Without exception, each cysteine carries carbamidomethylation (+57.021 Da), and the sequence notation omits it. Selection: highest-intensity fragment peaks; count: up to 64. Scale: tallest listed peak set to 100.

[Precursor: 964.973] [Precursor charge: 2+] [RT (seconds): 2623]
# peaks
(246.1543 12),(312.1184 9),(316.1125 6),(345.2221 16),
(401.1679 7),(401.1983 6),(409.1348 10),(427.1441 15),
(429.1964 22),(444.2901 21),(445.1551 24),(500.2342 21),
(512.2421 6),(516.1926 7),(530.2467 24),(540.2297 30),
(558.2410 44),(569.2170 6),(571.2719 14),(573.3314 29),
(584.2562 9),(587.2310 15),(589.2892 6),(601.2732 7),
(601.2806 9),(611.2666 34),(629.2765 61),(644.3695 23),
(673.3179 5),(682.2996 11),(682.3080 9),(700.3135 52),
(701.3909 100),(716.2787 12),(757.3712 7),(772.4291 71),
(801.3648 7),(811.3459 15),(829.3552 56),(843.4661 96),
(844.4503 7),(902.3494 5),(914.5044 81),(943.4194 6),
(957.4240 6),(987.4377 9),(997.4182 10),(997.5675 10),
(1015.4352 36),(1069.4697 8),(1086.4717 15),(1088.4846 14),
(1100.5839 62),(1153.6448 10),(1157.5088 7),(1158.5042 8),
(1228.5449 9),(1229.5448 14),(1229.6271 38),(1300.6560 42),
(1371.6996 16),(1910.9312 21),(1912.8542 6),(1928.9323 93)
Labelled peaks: y7 701.3909, y9 843.4661, parent 1928.9323, y10 914.5044, y8 772.4291, y11 1100.5839, b6 629.2765, b8 829.3552, b7 700.3135, b5 558.2410, y13 1300.6560, y12 1229.6271, b9 1015.4352, b6-H2O 611.2666, b5-H2O 540.2297, y5 573.3314, b4 445.1551, a5 530.2467, y6 644.3695, internal AEDL 429.1964, y4 444.2901, y3 345.2221, y14 1371.6996, b8-H2O 811.3459, b4-H2O 427.1441, b10 1086.4717, y2 246.1543, b9-H2O 997.4182, a9 987.4377, b3-H2O 312.1184, b12 1228.5449, b7-H2O 682.3080, a6 601.2806, b11 iso1 1158.5042, a8 801.3648, b11 1157.5088, internal AED 316.1125
Candidate: EAEDLAAEWAAAGAEVVAR, probability 0.99
Modified residues: none; Monoisotopic mass: 1927.9276 Da; Intensity explained: 83%; Backbone bonds with an ion: 14 of 18; Protein match: 2-dehydro-3-deoxygluconokinase (CCNA_01110, A0A0H3C5K3); Protein positions: 209-227; Protein's organism: Caulobacter vibrioides; Precursor neutral mass: 1927.931 Da; Residues whose order the peaks leave open: E1-D4, A18-R19

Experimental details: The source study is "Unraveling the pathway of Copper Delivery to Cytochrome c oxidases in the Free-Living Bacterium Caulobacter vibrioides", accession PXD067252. Sample species: Caulobacter vibrioides NA1000. The peptides result from digestion with trypsin. Which instrument? timsTOF Pro.